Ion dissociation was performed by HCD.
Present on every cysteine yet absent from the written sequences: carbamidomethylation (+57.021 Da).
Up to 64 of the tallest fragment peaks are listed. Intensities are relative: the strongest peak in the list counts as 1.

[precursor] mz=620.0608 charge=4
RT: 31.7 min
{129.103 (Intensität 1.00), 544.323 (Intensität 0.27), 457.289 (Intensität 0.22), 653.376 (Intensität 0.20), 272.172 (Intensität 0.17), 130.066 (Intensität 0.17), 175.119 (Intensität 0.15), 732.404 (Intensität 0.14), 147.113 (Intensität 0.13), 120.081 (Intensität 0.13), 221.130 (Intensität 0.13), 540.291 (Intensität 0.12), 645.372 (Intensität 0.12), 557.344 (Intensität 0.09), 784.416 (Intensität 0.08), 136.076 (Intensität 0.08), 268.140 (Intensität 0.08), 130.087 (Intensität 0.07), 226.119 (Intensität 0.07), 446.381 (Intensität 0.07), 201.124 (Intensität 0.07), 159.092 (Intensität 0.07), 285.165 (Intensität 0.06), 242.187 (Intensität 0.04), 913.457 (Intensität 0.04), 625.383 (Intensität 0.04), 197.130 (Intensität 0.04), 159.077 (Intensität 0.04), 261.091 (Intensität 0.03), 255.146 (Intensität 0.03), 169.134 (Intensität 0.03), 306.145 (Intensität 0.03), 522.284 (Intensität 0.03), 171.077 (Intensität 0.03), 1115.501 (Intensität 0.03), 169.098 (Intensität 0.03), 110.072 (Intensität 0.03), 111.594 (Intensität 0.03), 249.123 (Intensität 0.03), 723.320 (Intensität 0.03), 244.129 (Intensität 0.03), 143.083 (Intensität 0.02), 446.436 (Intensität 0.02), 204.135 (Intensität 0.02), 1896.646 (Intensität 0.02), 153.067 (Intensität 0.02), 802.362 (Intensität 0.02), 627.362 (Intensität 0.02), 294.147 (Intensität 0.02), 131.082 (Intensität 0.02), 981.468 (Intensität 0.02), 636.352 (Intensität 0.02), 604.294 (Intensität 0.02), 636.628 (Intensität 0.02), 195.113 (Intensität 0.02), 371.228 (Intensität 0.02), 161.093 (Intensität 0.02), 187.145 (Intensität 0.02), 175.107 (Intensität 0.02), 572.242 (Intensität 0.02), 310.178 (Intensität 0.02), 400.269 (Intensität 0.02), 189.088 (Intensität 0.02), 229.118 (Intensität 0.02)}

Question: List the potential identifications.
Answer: QRPASIMESDKGWTSASTSGKPR (confidence 99%)

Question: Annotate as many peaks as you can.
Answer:
175.12: y1
272.17: y2
400.27: y3
457.29: y4
544.32: y5
645.37: y6
732.40: y7
285.17: b2
540.29: b5
653.38: b6
784.42: b7
913.46: b8
255.15: y2-NH3
627.36: y6-H2O
268.14: b2-NH3
522.28: b5-H2O
636.35: b6-NH3
625.38: a6
159.09: imm(W)